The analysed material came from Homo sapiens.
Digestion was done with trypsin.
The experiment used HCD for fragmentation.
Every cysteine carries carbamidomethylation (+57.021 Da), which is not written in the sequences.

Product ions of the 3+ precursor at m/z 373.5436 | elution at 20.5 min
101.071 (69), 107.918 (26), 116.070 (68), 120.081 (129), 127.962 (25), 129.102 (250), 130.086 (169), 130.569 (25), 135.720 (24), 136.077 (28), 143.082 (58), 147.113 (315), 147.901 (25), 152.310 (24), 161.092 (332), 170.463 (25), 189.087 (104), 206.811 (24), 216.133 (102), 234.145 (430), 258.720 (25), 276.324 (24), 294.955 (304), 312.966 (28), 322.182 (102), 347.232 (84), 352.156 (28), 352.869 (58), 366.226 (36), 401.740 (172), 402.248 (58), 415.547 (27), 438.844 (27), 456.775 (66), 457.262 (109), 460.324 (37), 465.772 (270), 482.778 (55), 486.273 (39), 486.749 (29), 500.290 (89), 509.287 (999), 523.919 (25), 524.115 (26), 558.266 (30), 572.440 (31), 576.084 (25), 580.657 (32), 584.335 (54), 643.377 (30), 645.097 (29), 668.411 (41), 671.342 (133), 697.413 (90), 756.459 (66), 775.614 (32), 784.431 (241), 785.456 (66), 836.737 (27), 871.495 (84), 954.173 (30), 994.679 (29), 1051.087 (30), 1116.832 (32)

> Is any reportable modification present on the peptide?
No modifications to list.

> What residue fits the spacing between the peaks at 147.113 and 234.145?
Observed 87.032, residue mass 87.032, matched to serine (S).

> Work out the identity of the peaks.
y1 +K (147.113), y2 +S (234.145), y3 +L (347.232), y6(2+) +RDL (366.226), y7(2+) +A (401.740), y8(2+) +Q (465.772), y9(2+) +S (509.287), b2 +TS (189.087), y1-H2O (129.102), y1-NH3 (130.086), y2-H2O (216.133), y7-NH3 (785.456), y8-NH3(2+) (457.262), y9-H2O(2+) (500.290), a2 (161.092), imm(Q) (101.071)

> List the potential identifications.
TSQARDLLSK [confident]

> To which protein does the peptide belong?
Mitogen-activated protein kinase 9 (MAPK9, P45984), residues 291 to 300.